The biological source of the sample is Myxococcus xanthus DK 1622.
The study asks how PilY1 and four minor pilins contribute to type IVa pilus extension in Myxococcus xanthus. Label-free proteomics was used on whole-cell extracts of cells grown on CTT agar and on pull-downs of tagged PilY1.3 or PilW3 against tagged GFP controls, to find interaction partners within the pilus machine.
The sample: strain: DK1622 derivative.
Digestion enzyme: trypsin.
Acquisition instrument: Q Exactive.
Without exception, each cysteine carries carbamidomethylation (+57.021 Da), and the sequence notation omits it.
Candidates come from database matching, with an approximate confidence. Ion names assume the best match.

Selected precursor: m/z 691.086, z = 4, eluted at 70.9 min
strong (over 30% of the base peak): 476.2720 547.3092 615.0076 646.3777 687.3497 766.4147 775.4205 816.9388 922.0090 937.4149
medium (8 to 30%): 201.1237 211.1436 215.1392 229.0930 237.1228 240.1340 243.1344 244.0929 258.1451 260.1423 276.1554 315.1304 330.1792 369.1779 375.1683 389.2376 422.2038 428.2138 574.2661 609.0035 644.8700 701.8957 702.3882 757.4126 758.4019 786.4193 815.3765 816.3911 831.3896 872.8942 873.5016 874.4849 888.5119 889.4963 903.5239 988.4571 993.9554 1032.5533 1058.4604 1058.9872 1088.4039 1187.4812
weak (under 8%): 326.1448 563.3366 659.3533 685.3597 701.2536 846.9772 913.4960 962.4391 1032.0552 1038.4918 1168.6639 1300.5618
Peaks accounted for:
* 201.12 = SL internal
* 215.14 = EI-CO internal
* 243.13 = EI internal
* 244.09 = DQ internal
* 258.15 = y_2-H2O
* 260.14 = b_2
* 276.16 = y_2
* 315.13 = DQA internal
* 375.17 = b_3
* 389.24 = y_3
* 428.21 = DQAI internal
* 476.27 = y_4
* 547.31 = y_5
* 574.27 = b_5
* 646.38 = y_6
* 659.35 = a_6
* 687.35 = b_6
* 757.41 = y_7-H2O
* 775.42 = y_7
* 786.42 = b_7
* 815.38 = b_14(2+)
* 872.89 = b_15(2+)
* 888.51 = y_8
* 937.41 = b_16(2+)
* 988.46 = y_17(2+)
* 993.96 = b_17(2+)
Possible sequences:
  MKDQAIVCNIGHFDN[Deamidated]EIEVASLEK (0.70)
  MKDQAIVCN[Deamidated]IGHFDNEIEVASLEK (0.25)
Positional isomers that this scan does not fully resolve.
Observed mass: 2760.315 Da